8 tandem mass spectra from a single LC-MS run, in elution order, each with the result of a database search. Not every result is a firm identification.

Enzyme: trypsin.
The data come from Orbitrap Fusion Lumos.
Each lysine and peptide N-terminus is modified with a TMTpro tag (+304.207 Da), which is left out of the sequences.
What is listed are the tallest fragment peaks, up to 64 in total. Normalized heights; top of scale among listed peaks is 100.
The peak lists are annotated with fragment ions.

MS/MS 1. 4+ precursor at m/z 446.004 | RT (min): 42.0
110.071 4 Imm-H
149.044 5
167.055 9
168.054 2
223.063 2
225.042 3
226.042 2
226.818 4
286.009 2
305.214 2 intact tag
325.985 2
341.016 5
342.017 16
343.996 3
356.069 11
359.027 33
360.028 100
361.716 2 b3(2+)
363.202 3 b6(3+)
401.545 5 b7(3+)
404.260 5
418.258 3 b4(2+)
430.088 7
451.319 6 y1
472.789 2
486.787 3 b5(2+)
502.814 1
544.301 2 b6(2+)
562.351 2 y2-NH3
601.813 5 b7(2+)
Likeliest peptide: RFNIHDDQK
Assignment confidence: probable, 90%

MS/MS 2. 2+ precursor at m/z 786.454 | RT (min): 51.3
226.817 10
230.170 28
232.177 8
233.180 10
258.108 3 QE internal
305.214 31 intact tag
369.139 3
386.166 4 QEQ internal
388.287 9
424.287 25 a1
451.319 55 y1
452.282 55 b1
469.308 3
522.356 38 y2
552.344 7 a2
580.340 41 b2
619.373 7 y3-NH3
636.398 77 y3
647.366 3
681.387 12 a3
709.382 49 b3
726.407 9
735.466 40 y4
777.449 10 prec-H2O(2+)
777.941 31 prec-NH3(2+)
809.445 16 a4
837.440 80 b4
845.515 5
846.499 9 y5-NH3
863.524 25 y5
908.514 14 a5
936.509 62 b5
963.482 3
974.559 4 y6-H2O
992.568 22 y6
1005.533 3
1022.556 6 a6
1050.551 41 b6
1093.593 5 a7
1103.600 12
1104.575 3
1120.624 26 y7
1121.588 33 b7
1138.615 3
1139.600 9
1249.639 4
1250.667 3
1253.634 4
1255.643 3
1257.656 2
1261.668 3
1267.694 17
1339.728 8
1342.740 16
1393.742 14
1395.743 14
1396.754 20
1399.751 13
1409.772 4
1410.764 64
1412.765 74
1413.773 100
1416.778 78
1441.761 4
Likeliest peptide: FQEQVNAK
Assignment confidence: secure, 99%

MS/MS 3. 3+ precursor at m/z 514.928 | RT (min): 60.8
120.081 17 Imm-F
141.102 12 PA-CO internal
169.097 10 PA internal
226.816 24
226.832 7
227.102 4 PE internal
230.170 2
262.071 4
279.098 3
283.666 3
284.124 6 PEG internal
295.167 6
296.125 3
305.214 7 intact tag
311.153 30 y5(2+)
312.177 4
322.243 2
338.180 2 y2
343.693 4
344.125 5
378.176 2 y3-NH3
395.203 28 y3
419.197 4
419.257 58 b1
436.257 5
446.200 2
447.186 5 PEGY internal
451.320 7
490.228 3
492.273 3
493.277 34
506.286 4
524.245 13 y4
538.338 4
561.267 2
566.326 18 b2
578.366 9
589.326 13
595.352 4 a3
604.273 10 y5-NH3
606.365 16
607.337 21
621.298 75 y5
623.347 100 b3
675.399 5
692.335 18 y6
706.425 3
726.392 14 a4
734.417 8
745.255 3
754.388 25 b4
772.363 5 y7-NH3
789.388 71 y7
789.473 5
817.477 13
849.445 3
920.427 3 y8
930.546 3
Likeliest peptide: NFGMPAPEGYR
Assignment confidence: secure, 99%

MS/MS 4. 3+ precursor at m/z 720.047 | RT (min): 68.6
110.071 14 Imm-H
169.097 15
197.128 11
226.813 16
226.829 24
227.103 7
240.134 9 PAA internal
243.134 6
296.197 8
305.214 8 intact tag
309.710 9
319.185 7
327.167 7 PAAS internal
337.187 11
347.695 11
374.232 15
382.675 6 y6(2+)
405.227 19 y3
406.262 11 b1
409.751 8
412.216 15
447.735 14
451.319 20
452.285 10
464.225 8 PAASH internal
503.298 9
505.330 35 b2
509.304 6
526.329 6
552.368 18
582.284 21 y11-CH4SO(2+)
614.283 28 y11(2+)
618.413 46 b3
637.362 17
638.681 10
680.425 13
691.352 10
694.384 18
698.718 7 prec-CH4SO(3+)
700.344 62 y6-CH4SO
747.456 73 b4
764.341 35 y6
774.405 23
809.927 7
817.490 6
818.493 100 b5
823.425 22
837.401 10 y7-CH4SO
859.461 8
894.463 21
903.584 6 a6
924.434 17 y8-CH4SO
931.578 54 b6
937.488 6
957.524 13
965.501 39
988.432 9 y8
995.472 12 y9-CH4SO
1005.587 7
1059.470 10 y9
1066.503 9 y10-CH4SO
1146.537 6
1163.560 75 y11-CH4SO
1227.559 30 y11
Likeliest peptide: TVLEALPAASHPM(+15.99)DVMR
Assignment confidence: probable, 95%

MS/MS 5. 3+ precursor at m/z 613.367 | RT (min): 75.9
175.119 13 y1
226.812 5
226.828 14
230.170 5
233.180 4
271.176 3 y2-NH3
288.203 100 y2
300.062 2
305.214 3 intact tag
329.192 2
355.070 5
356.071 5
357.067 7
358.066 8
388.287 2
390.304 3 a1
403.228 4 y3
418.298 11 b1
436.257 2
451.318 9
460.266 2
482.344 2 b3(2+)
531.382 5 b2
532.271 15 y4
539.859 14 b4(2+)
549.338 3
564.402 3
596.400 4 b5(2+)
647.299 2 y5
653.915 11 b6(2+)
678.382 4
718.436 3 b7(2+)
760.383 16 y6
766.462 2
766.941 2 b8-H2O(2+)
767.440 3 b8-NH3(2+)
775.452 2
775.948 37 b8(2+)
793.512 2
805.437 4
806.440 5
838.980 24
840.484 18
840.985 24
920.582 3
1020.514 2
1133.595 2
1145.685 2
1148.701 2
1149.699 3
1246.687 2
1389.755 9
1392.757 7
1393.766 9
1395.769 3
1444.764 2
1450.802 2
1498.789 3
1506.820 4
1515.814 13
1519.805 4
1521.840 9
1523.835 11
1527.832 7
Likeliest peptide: ILKDLDEDIR
Assignment confidence: secure, 99%

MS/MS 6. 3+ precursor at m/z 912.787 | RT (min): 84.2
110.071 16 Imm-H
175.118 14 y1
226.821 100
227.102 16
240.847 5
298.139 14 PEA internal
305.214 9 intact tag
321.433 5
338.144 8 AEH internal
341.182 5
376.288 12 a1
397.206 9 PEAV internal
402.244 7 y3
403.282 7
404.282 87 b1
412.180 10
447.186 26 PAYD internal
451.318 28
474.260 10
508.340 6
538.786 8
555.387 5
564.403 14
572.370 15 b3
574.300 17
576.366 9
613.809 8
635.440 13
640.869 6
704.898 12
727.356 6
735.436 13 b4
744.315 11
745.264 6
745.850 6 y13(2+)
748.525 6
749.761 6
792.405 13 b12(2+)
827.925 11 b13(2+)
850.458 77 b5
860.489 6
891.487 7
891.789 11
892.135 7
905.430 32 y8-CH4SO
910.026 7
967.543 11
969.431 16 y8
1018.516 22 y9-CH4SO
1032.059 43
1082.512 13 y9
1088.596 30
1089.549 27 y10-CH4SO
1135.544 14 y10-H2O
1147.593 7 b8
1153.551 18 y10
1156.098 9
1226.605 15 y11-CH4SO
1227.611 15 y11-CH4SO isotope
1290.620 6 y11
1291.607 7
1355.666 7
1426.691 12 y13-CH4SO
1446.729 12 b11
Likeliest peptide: VPAYDPEAVAEHAIGMM(+15.99)MTLNR
Assignment confidence: uncertain, 40%
Other candidates: VPAYDPEAVAEHAIGMMM(+15.99)TLNR - outside chance, 30%; VPAYDPEAVAEHAIGM(+15.99)MMTLNR - outside chance, 25%

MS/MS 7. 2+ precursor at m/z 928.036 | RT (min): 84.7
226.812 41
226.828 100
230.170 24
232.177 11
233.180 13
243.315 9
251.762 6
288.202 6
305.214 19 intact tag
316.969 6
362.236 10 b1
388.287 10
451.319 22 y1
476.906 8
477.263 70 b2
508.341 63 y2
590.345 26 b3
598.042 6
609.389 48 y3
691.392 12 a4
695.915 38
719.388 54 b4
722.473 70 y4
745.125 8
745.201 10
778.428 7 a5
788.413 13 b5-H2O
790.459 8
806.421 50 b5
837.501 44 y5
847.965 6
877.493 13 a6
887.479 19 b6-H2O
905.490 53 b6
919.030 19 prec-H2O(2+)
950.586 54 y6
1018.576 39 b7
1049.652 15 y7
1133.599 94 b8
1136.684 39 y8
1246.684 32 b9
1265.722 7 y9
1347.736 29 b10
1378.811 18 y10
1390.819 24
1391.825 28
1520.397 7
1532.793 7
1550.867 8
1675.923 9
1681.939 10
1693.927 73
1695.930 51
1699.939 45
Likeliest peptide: GDLESVLDLTGK
Assignment confidence: secure, 99%

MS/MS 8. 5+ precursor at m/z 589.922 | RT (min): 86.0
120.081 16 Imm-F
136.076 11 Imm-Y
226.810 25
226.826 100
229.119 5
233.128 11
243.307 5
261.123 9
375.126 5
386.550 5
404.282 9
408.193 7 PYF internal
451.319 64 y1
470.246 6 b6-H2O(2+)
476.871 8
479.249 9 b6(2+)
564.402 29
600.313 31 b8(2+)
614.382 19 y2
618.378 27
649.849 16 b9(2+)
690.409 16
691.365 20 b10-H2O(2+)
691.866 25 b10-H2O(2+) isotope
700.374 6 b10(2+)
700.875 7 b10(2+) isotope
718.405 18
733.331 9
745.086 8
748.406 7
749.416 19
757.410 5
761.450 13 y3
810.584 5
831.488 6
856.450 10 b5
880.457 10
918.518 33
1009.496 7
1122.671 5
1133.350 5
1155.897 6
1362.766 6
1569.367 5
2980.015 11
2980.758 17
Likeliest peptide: AIDDHTLEVTLSEPVPYFYK
Assignment confidence: probable, 90%